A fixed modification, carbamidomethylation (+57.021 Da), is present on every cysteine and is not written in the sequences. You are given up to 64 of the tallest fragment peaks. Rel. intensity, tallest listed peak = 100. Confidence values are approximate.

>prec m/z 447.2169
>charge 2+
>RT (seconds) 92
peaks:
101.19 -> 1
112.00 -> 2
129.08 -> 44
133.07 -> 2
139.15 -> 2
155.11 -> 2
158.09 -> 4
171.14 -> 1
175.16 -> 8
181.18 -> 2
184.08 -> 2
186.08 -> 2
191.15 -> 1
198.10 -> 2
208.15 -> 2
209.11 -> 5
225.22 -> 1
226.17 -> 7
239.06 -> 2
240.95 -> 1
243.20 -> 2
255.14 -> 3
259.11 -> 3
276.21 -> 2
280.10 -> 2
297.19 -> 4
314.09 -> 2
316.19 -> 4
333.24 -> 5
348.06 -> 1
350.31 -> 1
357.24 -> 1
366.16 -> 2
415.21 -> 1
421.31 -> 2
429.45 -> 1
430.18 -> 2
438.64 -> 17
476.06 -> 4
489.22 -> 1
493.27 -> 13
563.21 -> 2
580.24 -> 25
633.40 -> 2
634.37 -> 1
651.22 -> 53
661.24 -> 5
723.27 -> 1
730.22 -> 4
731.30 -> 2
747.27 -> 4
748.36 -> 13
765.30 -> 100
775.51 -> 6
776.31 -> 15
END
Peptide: KNASCGTR
Assignment confidence: 0.99
Modified residues: only the fixed ones | Elemental formula: C33H60N14O13S | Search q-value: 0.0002 | Measured neutral mass: 892.419 Da
Identified fragments:
  765.30 y7
  651.22 y6
  580.24 y5
  493.27 y4
  748.36 y7-NH3
  175.16 y1
  226.17 b2-NH3
  333.24 y3
  158.09 y1-NH3
  747.27 y7-H2O
  297.19 b3-NH3
  316.19 y3-NH3
  259.11 y2-NH3
  314.09 b3
  243.20 b2
  563.21 y5-NH3
  276.21 y2

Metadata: Cell line lysates digested to peptides, analysed on an Orbitrap Fusion Lumos; includes stable isotope labelled and PRM assays; these runs are reprocessed search results. Enzyme: trypsin. The instrument used was Orbitrap Fusion Lumos. Low-resolution MS/MS; allow 0.5 m/z on fragment masses.